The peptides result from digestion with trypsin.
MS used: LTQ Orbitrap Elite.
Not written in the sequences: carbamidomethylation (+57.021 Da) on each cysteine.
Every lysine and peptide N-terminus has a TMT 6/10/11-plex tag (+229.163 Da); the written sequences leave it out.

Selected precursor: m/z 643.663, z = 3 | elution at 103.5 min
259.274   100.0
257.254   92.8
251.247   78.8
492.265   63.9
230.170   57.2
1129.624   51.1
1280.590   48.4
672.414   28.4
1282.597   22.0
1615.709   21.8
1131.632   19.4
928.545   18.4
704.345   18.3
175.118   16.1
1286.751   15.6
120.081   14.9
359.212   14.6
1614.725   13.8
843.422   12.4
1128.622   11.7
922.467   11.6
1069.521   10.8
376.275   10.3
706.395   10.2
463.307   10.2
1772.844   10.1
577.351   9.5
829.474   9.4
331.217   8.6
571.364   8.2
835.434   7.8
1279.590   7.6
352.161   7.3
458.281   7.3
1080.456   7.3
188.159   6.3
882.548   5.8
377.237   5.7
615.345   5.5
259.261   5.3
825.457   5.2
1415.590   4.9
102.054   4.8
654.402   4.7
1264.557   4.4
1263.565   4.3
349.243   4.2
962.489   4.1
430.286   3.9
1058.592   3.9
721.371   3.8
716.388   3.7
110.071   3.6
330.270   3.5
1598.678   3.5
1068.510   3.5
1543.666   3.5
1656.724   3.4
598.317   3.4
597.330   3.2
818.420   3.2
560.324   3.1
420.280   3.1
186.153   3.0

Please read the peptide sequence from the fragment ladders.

The precursor at m/z 643.663 with charge 3+ has a neutral mass of 1927.967 Da.

Start at 19.018 (water plus a proton) and follow the y series from the C-terminus:
y1 376.275: +357.257 = K(+229.16)
y2 463.307: +87.032 = S
y3 577.351: +114.044 = N
y4 706.395: +129.044 = E
y5 835.434: +129.039 = E
y6 922.467: +87.033 = S
From the final y ion to the whole peptide (MH+): 1006.51 = a gap, left open

Take a proton (1.007) as the start and read the b series from the N-terminus:
b1 377.237: +376.230 = F with the terminal +229.16
b2 492.265: +115.028 = D
b4 704.345: +212.080 = a gap (could be D + P, in either order)

The complement of y 922.467 lies 303.17 from b 704.345: a gap (could be F + R, in either order)

Sequence with mass gaps: FD[212.080 Da][303.17 Da]SEENSK.

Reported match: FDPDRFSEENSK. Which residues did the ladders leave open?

The gap of 212.080 is PD, calculated 212.080.
The gap of 303.17 is RF, calculated 303.170.
Total: 1927.968 Da calculated, 1927.967 Da from the precursor.

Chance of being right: 99%
Interpreted peaks:
102.054	imm. E
120.081	imm. F
230.170	intact tag
349.243	a_1
376.275	y_1
377.237	b_1
463.307	y_2
492.265	b_2
560.324	y_3-NH3
577.351	y_3
704.345	b_4
706.395	y_4
835.434	y_5
843.422	b_5-NH3
922.467	y_6